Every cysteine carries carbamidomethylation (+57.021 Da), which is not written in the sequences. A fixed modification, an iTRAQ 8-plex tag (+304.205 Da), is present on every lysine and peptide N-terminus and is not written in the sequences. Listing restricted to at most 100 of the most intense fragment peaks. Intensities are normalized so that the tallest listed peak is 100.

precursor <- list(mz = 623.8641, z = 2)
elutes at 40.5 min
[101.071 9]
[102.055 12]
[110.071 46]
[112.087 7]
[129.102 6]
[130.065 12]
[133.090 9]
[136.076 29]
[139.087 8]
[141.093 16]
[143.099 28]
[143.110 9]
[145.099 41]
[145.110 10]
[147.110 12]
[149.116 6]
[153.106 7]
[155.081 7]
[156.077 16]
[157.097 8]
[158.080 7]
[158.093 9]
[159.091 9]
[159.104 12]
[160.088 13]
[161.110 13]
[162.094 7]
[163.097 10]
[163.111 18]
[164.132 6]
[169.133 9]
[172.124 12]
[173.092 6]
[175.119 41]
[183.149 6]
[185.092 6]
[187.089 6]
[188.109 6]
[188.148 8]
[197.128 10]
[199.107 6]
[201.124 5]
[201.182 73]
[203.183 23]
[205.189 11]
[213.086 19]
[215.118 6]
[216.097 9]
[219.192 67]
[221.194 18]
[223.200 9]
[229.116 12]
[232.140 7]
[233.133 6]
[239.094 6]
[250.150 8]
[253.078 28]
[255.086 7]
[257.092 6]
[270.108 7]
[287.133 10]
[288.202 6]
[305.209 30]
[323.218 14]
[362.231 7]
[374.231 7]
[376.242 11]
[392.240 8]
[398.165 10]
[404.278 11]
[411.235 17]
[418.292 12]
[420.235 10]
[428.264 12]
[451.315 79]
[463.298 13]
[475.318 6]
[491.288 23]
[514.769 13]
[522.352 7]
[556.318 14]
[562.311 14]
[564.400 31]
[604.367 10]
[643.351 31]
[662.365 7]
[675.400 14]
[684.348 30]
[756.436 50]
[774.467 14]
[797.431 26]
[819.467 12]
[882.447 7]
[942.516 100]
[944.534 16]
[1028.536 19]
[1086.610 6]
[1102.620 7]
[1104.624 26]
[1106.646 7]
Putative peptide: WLSGAPVGR
Certainty: high
Modified residues: only the fixed ones | Theoretical neutral mass: 1245.7137 Da | Share of listed intensity explained: 17% | Bonds covered: 7 of 8 | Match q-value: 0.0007 | Source protein: C-type lectin domain-containing protein (C7M84_006993, A0A3R7P3L1) | Protein positions: 272-280 | Taxon: Penaeus vannamei
Annotated peaks: R-17 immonium (112.087) | y1-17 (158.093) | W immonium (159.091) | y1 (175.119) | y2-17 (215.118) | y2 (232.140) | y5^2+ (250.150) | y4-17 (411.235) | y4 (428.264) | a1 (463.298) | b1 (491.288) | y6 (556.318) | b2 (604.367) | y7 (643.351) | y8 (756.436) | b5 (819.467)

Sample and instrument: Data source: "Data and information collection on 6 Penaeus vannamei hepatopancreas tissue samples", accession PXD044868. The sample comes from Penaeus vannamei. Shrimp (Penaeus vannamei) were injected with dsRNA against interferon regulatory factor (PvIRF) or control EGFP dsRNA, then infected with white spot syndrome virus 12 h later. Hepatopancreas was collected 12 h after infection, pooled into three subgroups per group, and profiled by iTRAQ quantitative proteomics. Cleavage enzyme: trypsin. Spectrometer: Q Exactive HF.